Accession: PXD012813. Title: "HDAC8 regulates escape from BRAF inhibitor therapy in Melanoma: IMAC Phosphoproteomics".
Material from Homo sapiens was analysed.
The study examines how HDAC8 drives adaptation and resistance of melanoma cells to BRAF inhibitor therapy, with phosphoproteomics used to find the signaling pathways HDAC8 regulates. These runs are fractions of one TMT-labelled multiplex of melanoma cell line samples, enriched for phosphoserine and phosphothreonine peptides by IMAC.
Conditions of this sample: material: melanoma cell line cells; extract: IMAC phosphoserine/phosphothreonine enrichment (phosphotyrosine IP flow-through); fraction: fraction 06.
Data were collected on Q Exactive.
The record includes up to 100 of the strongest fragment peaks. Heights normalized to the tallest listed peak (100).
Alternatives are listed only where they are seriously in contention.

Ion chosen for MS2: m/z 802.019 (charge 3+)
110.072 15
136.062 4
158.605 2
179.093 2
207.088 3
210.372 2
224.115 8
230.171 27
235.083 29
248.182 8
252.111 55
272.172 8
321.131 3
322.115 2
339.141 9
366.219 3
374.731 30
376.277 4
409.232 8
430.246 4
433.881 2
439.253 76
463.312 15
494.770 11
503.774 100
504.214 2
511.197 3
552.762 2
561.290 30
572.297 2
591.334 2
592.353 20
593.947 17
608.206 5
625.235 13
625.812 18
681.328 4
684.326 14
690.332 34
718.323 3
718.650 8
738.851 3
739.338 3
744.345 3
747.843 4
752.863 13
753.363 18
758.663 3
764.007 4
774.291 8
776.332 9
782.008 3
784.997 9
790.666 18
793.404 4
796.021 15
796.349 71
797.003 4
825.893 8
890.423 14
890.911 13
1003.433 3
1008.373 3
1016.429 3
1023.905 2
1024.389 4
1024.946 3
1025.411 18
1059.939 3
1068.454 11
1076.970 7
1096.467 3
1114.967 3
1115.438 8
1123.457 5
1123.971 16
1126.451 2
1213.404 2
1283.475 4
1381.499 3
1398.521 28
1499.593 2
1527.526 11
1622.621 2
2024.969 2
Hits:
- NHSGNDERDEEDEERESK(+229.16) [very high, 99%]
Formula: C90[13C]4H147N30[15N]O43
Calculated monoisotopic mass: 2403.0374 Da
Protein match: PHD finger protein 6 (PHF6, Q8IWS0)
Species: Homo sapiens
Peak annotations:
m/z 503.77: y_6++
m/z 439.25: y_5++
m/z 796.35: precursor-NH3+++
m/z 252.11: b_2
m/z 690.33: y_9++
m/z 374.73: y_4++
m/z 561.29: y_7++
m/z 235.08: b_2-NH3
m/z 1398.52: b_12
m/z 230.17: whole tag
m/z 592.35: y_3
m/z 1025.41: b_9
m/z 625.81: y_8++
m/z 463.31: y_2
m/z 796.02: precursor-H2O+++
m/z 110.07: Imm-H
m/z 890.42: y_12++
m/z 890.91: y_12++ 13C
m/z 625.24: b_6
m/z 494.77: y_6-H2O++
m/z 1068.45: y_16-NH3++
m/z 339.14: b_3
m/z 224.12: a_2
m/z 718.65: y_16+++ 13C
m/z 825.89: y_11++
m/z 1076.97: y_16++
m/z 608.21: b_6-NH3
m/z 1283.48: b_11
m/z 764.01: y_17+++
m/z 747.84: y_10++
m/z 376.28: y_1
m/z 681.33: y_9-H2O++
m/z 430.25: y_5-H2O++
m/z 739.34: y_10-NH3++
m/z 718.32: y_16+++
m/z 1008.37: b_9-NH3
m/z 1381.50: b_12-NH3
m/z 321.13: b_3-H2O
m/z 1024.95: y_15-NH3++
m/z 366.22: y_4-NH3++
m/z 738.85: y_10-H2O++
m/z 322.12: b_3-NH3